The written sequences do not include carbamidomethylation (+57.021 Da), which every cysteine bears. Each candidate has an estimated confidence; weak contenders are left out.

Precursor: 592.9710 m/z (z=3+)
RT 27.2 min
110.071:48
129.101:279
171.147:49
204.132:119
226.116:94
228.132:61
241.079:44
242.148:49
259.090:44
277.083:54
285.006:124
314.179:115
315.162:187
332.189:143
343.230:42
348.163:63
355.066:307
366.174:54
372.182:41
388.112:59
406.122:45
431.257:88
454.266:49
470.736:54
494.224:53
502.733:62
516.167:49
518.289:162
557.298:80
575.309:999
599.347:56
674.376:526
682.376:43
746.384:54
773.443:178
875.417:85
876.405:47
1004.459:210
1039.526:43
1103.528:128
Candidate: KTLQQM[Oxidation]EEVVGSVQGK
Assignment confidence: high
Modifications: oxidation on M6
Monoisotopic mass: 1775.9087 Da
Explained intensity: 82%
Source protein: Tetratricopeptide repeat protein 5 (TTC5, Q8N0Z6)
Protein positions: 52-67
Neutral mass: 1775.891 Da
Residues the ladder does not order: K1-L3, G15-K16
Peaks accounted for: 129.101 y1-H2O, 204.132 y2, 228.132 VQ internal, 241.079 EE-H2O internal, 242.148 LQ internal, 259.090 EE internal, 277.083 M[Oxidation]E internal, 314.179 y3-H2O, 315.162 y3-NH3, 332.189 y3, 343.230 b3, 372.182 GSVQ internal, 388.112 M[Oxidation]EE-H2O internal, 406.122 M[Oxidation]EE internal, 431.257 y4, 454.266 b4-NH3, 494.224 b8-NH3^2, 502.733 b8^2, 518.289 y5, 557.298 y6-H2O, 575.309 y6, 599.347 b5, 674.376 y7, 682.376 b6-CH4SO, 746.384 b6, 773.443 y8, 875.417 b7, 1004.459 b8, 1039.526 b9-CH4SO, 1103.528 b9

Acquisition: The sample analysed here came from Homo sapiens. Fragmented by HCD.